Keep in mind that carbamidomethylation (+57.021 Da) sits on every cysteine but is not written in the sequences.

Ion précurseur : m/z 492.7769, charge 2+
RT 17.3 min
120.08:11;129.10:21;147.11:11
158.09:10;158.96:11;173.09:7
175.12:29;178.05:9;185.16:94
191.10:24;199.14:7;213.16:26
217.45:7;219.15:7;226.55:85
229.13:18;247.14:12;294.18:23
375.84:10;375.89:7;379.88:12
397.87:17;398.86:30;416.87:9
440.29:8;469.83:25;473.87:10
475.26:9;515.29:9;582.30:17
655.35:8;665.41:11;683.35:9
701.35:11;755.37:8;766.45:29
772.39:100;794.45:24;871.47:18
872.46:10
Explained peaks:
191.10 y2
701.35 y6
772.39 y7
871.47 y8
213.16 b2
440.29 b4
665.41 b6
794.45 b7
173.09 y2-H2O
683.35 y6-H2O
755.37 y7-NH3
185.16 a2
766.45 a7
Call: LVARPQETA, confident, 99%
PTMs: none
Precursor error: -0.8 ppm
Bonds covered: 6 of 8
From protein: Enoyl reductase (ER) domain-containing protein (FOMPIDRAFT_1156177, S8EMH1)

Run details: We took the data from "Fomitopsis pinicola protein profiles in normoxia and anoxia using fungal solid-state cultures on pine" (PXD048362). Sample source (organism): Fomitopsis pinicola. Digestion protease: trypsin. The experiment used Orbitrap Exploris 480 as its mass spectrometer.